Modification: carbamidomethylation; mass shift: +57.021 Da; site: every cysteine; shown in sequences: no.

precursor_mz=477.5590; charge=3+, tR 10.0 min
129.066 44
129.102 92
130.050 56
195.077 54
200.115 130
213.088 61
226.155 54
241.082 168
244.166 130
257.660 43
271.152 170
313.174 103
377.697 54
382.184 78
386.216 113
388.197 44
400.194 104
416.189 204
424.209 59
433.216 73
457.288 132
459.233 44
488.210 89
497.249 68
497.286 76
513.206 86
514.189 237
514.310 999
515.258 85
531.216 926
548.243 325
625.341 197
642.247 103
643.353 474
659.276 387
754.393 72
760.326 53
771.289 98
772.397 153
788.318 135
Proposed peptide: (carb)-RSEDQEEGGRPK
Certainty: 0.99
Elemental formula: C55H91N21O24 | Monoisotopic mass: 1429.6546 Da | Mass error: +0.4 ppm | Matched intensity: 79% | Protein: E3 ubiquitin-protein ligase ZNF598 (ZNF598, Q86UK7) | Location: 363-374 | Residues the ladder does not order: S2-E3, G9-R10, P11-K12
Explained peaks: y_1-H2O (129.102); b_1 (200.115); y_2-H2O (226.155); y_2 (244.166); y_5 2+ (257.660); internal GGR (271.152); y_6-H2O 2+ (313.174); y_7-H2O 2+ (377.697); a_3 (388.197); internal EGGR (400.194); b_3 (416.189); y_4 (457.288); y_5-NH3 (497.286); b_4-H2O (513.206); b_4-NH3 (514.189); y_5 (514.310); b_4 (531.216); y_6-H2O (625.341); b_5-NH3 (642.247); y_6 (643.353); b_5 (659.276); a_6 (760.326); b_6-NH3 (771.289); y_7 (772.397); b_6 (788.318)

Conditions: In terms of species, the sample is from Homo sapiens. Sample conditions: clinical group: histologically normal; time: adult; material: monocytes; extract: basic reversed-phase peptide fractionation; method: basic reversed-phase fractionation, LTQ Orbitrap Elite; fraction: 24. Enzymatic digestion was performed using trypsin. The technique used to fragment the peptides was HCD.